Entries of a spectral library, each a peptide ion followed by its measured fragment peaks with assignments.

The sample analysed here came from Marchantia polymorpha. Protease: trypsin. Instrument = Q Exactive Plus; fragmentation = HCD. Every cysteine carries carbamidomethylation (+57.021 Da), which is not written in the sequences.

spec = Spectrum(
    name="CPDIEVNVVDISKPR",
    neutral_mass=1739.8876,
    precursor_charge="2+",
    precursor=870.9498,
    mz=np.array([120.081,129.102,133.043,136.075,147.113,175.119,201.124,213.086,229.117,258.091,272.171,326.169,373.117,400.266,455.214,458.206,469.175,486.200,487.301,600.383,615.244,682.559,684.892,686.317,714.307,715.410,742.406,790.938,814.331,814.474,828.362,861.948,913.546,927.420,1027.589,1126.657,1255.700,1358.723,1368.773,1483.796]),
    abundance=np.array([13,9,8,9,12,18,13,9,12,19,41,9,75,8,12,32,9,43,19,37,42,8,14,10,24,34,16,27,8,50,9,55,19,15,81,65,100,11,20,20]),
    assignment=["","","a1","","","y1","internal IS","internal PD","internal DI","b2","y2","internal PDI","b3","y3","internal PDIE","a4","","b4","y4","y5","b5","","y12(2+)","a6","b6","y6","y13(2+)","y14(2+)","","y7","b7","p-H2O(2+)","y8","b8","y9","y10","y11","","y12","y13"]
)
Posterior probability: 0.99